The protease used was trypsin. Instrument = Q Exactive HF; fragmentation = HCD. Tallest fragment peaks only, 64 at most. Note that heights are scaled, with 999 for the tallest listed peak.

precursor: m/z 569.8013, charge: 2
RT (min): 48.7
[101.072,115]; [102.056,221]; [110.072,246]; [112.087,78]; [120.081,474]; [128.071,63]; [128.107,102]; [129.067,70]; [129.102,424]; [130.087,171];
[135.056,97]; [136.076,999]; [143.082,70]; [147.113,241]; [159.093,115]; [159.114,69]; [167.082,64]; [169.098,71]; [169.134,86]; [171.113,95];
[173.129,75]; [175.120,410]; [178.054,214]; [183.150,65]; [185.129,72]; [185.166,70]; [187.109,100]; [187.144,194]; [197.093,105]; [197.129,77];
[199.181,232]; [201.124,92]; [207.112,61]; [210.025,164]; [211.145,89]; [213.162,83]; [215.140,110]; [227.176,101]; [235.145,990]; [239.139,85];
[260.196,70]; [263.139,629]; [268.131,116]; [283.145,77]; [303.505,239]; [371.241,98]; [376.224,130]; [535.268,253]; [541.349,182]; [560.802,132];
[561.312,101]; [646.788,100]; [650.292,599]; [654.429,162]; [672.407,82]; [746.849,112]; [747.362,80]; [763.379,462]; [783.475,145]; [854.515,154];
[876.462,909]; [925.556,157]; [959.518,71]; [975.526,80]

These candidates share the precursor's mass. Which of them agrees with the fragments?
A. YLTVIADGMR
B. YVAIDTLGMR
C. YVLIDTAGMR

C. b and y ions that find a matching peak: 2 for A, 4 for B and 8 for C.

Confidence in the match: 0.99
Assigned peaks: 101.07 -> internal AG-CO; 112.09 -> imm(R-NH3); 129.07 -> internal AG; 136.08 -> imm(Y); 175.12 -> y1; 185.17 -> internal VL-CO; 199.18 -> internal LI-CO; 213.16 -> internal VL; 227.18 -> internal LI; 235.15 -> a2; 263.14 -> b2; 376.22 -> b3; 535.27 -> y5; 560.80 -> precursor-H2O^2+; 650.29 -> y6; 763.38 -> y7; 876.46 -> y8; 975.53 -> y9